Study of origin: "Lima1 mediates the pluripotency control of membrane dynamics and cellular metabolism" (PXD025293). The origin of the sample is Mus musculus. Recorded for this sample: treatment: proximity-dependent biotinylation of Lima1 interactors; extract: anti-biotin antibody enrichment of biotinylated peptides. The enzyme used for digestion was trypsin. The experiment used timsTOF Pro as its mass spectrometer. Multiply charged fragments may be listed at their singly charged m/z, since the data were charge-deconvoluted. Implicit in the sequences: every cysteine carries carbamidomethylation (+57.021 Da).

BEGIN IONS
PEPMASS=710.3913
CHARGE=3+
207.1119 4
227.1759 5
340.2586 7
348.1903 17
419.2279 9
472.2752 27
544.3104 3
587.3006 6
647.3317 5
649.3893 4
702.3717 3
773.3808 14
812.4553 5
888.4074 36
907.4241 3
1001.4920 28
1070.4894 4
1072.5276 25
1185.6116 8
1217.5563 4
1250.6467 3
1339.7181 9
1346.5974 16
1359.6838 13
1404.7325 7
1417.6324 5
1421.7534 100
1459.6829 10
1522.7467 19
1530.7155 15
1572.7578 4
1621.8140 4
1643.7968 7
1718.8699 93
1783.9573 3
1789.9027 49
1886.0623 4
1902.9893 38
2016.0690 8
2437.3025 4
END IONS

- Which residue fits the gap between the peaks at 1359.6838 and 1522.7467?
  gap=163.0629; residue=tyrosine (Y); residue mass=163.0633

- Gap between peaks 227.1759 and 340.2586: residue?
  The two peaks differ by 113.0827; this matches leucine or isoleucine (L/I), residue mass 113.0841.

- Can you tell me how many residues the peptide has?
  17 residues.

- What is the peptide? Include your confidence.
  LLLAPVYHCLHYFELLK (very strong)

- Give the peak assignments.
  1718.8699	y13
1789.9027	y14
1902.9893	y15
1522.7467	y11
1359.6838	y10
2016.0690	y16
340.2586	b3
812.4553	y6
227.1759	b2
649.3893	y5
1621.8140	y12

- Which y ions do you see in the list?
  y5, y6, y10, y11, y12, y13, y14, y15 and y16.

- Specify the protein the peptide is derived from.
  Son of sevenless homolog 1 (Sos1, Q62245), residues 342 to 358.

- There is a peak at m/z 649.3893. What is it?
  m/z: 649.3893 | Ion: y5 | Description: the last 5 residues (FELLK), charge 1+